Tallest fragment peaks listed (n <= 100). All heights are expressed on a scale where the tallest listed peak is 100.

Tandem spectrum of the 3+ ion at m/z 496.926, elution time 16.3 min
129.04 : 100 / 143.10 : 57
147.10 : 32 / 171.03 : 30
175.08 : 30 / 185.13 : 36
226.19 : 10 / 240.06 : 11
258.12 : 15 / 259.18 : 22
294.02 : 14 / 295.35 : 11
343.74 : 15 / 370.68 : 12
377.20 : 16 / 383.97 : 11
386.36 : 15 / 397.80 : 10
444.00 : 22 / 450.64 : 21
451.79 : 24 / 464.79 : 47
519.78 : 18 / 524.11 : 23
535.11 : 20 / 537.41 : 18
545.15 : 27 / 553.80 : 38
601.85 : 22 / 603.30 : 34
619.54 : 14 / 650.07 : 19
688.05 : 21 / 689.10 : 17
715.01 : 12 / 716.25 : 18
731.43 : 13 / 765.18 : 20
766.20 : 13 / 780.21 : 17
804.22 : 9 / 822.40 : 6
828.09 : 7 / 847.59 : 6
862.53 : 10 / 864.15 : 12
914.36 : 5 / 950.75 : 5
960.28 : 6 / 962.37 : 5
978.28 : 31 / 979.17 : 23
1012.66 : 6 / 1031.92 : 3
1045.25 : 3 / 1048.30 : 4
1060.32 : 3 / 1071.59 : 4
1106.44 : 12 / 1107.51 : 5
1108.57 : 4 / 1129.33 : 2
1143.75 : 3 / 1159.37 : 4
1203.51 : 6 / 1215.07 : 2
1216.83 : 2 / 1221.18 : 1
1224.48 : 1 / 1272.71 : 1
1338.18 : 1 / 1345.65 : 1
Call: AVIVKNVDDGTSDR (near certain)
Modified residues: none; Molecular formula: C61H105N19O24; Theoretical neutral mass: 1487.7580 Da; Share of listed intensity explained: 36%; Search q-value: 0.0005; Order not shown by the fragments: A1-V2, G10-T11, S12-D13
Fragment assignments:
| m/z | ion |
|---|---|
| 143.10 | a2+ |
| 553.80 | y10++ |
| 603.30 | y11++ |
| 978.28 | y9+ |
| 175.08 | y1+ |
| 171.03 | b2+ |
| 545.15 | y10-NH3++ or y10-H2O++ |
| 979.17 | y9+ iso1 |
| 535.11 | y5+ |
| 765.18 | y7+ |
| 650.07 | y6+ |
| 377.20 | y3+ |
| 766.20 | y7+ iso1 |
| 864.15 | y8+ |
| 1106.44 | y10+ |
| 960.28 | y9-H2O+ |
| 822.40 | b8-NH3+ |
| 1107.51 | y10+ iso1 |

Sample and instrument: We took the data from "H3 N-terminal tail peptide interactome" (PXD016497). The sample was sourced from Xenopus laevis. The protease used was trypsin. Instrument used: Orbitrap Fusion. Fragmentation used: HCD. Expect fragment mass errors of up to 0.5 m/z.